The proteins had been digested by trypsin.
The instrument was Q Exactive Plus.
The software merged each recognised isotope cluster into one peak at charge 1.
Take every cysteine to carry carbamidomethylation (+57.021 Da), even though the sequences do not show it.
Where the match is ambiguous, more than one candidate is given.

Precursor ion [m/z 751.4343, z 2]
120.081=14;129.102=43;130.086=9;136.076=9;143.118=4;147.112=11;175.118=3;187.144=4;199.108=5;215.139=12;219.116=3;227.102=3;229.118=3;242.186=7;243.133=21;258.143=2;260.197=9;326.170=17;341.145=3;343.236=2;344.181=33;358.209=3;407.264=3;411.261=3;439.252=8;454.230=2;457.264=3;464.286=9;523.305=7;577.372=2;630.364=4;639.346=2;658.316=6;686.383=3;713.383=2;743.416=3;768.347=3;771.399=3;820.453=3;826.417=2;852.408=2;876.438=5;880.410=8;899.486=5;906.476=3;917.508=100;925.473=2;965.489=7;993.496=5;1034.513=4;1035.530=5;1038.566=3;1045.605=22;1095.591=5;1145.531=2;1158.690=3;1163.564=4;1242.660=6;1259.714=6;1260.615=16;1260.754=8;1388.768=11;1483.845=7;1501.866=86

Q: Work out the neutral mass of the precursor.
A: Neutral mass: 1500.854 Da; formula: (m/z − 1.00728) × 2.

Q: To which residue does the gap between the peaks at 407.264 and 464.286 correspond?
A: The interval measures 57.022 and matches glycine (G), residue mass 57.021.

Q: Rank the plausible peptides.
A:
1. IETLKPNEIGFLK, 0.99

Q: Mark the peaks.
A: imm(F) at 120.081; y1-18 at 129.102; y1-17 at 130.086; y1 at 147.112; a2 at 215.139; y2-18 at 242.186; b2 at 243.133; y2 at 260.197; b3-18 at 326.170; PNE internal at 341.145; TLK internal at 343.236; b3 at 344.181; y3 at 407.264; b4-18 at 439.252; PNEI internal at 454.230; b4 at 457.264; y4 at 464.286; y9(2+) at 523.305; y5 at 577.372; y11(2+) at 630.364; PNEIGF internal at 658.316; y12-17(2+) at 686.383; y7 at 820.453; y8-18 at 899.486; y8 at 917.508; b9 at 1038.566; y9 at 1045.605; b10 at 1095.591; y10 at 1158.690; b11 at 1242.660; y11 at 1259.714; y12 at 1388.768; precursor at 1501.866

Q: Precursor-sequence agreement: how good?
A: Error -0.8 ppm vs. calculated m/z 751.4349.

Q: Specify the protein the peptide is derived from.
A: Peptidase family M1 (SAMN05444388_101750, A0A1M5H924), residues 123 to 135.

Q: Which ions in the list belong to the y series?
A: y1, y2, y3, y4, y5, y7, y8, y9, y10, y11 and y12.

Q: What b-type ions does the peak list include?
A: b2, b3, b4, b9, b10 and b11.